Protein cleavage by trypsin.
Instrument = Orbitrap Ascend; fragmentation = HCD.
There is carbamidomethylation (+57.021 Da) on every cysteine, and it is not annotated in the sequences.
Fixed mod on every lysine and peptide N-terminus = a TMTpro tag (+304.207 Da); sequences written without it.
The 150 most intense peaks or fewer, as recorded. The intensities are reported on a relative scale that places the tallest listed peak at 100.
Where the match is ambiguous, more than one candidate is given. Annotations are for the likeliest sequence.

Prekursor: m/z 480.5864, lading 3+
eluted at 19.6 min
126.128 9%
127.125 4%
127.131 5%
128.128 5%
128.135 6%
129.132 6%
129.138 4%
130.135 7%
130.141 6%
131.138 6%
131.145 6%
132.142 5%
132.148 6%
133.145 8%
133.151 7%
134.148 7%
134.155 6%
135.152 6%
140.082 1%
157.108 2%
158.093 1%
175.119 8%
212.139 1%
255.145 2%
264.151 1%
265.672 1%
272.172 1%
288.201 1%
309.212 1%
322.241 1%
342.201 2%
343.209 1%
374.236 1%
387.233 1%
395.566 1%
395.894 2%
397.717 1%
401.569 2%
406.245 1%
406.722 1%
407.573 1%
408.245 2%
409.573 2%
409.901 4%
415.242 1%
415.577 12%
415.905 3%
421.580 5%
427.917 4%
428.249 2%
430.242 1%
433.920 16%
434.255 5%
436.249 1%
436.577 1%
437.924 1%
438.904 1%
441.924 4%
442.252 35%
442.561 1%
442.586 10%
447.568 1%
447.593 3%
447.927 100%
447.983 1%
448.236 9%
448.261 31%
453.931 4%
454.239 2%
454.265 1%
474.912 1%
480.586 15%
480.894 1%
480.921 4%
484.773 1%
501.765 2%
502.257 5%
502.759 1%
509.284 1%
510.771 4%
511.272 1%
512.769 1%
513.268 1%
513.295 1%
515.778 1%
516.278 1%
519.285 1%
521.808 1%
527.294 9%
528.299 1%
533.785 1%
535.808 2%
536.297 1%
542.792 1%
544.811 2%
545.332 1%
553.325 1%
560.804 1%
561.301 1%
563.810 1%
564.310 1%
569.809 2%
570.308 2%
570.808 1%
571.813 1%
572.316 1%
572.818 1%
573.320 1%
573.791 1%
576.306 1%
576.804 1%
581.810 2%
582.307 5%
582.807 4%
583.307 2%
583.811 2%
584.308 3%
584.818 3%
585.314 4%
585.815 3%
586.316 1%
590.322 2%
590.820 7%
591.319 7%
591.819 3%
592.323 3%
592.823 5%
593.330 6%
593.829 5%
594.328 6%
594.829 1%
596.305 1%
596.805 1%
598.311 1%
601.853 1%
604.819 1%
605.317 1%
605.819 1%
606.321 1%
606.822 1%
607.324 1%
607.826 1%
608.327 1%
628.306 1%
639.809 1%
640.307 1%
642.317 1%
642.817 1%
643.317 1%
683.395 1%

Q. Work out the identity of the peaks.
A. y1 +R 175.119 | y2 +P 272.172 | y4 +SA 430.242 | y5 +P 527.294 | y5(2+) 264.151 | y6 +R 683.395 | y6(2+) 342.201 | y7(2+) +E 406.722 | y8(2+) +R 484.773 | y1-H2O 157.108 | y1-NH3 158.093 | y2-NH3 255.145 | y5-H2O 509.284 | y7-H2O(2+) 397.717 | b2-H3PO4(2+) 265.672 | b4-H3PO4(2+) 408.245 | b7-H3PO4(2+) 535.808 | precursor-H3PO4(3+) 447.927 | precursor-NH3(3+) 474.912 | precursor(3+) 480.586 | int. RER 442.252 | reporter 126.128 | reporter 127.125 | reporter 127.131 | reporter 128.128 | reporter 128.135 | reporter 129.132 | reporter 129.138 | reporter 130.135 | reporter 130.141 | reporter 131.138 | reporter 131.145 | reporter 132.142 | reporter 132.148 | reporter 133.145 | reporter 133.151 | reporter 134.148 | reporter 134.155 | reporter 135.152 | precursor-H3PO4(3+)+i 448.261 | precursor(3+)+i 480.921 | y5+i 528.299

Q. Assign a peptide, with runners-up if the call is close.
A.
1) S[+79.9663]RERPSAPR: 0.99

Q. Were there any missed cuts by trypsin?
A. 1 missed: after R2.

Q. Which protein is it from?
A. NF-kappa-B-activating protein (NKAP, Q8N5F7), residues 80 to 88.

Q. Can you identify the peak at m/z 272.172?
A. The peak at m/z 272.172 comes from y2, that is, the last 2 residues (PR), charge 1+.